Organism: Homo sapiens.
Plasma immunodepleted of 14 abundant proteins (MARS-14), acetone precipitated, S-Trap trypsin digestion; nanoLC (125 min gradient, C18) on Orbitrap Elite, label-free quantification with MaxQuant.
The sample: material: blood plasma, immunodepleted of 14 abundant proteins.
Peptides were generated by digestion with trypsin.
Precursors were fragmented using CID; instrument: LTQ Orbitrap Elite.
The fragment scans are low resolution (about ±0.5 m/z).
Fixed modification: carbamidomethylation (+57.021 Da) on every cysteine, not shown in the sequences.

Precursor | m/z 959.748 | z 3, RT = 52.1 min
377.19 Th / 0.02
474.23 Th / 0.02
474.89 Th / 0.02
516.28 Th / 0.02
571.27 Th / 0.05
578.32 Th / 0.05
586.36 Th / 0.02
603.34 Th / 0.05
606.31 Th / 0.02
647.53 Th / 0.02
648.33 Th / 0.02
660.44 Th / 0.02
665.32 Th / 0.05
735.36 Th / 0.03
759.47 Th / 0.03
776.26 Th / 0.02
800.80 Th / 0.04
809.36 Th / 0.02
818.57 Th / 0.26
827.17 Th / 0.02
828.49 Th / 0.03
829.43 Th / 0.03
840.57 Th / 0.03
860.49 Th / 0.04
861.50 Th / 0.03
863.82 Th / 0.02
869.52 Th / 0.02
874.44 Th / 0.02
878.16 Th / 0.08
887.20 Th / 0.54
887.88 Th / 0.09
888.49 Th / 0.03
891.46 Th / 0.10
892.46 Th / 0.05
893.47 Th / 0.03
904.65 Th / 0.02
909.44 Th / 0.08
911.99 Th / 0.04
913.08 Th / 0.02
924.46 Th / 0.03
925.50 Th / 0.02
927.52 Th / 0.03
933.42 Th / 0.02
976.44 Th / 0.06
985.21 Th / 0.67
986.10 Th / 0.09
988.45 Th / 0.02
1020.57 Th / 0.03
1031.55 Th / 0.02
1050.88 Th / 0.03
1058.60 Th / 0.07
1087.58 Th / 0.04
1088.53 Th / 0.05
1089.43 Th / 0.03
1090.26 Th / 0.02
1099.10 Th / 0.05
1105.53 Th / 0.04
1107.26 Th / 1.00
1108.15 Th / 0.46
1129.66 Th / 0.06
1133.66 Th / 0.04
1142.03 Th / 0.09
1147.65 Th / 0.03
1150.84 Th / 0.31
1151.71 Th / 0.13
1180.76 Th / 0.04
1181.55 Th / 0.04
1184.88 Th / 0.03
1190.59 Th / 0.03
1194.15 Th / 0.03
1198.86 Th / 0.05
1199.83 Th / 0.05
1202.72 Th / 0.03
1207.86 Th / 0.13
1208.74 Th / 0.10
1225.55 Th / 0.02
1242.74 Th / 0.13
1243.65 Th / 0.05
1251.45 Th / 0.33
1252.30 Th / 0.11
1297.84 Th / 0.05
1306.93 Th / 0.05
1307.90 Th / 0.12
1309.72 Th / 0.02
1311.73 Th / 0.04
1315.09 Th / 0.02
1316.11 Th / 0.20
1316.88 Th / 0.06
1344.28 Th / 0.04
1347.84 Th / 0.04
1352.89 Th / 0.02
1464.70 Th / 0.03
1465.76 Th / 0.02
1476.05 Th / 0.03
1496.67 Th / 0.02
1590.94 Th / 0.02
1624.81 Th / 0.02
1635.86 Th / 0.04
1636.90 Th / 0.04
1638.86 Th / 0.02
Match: SCESNSPFPVHPGTAECCT(fo)KEGLER
Estimated confidence: 55%
Lower-ranked matches: SCESNSPFPVHPGTAECCTK(fo)EGLER, 35%
The peaks do not settle the modification site.
From protein: Vitamin D-binding protein (GC, P02774) | Species: Homo sapiens
Assigned peaks for the leading candidate: 474.23 (y4); 603.34 (y5); 860.49 (y7); 1020.57 (y8); 1635.86 (y14); 818.57 (y14++); 887.20 (y15++); 985.21 (y17++); 1058.60 (y18++); 1107.26 (y19++); 1150.84 (y20++); 1207.86 (y21++); 1251.45 (y22++); 377.19 (b3); 578.32 (b5); 665.32 (b6); 909.44 (b8); 1105.53 (b10); 1202.72 (b21++); 878.16 (y15-H2O++); 891.46 (b8-H2O); 988.45 (b9-H2O); 861.50 (y7 isotope); 892.46 (b8-H2O isotope); 1636.90 (y14 isotope)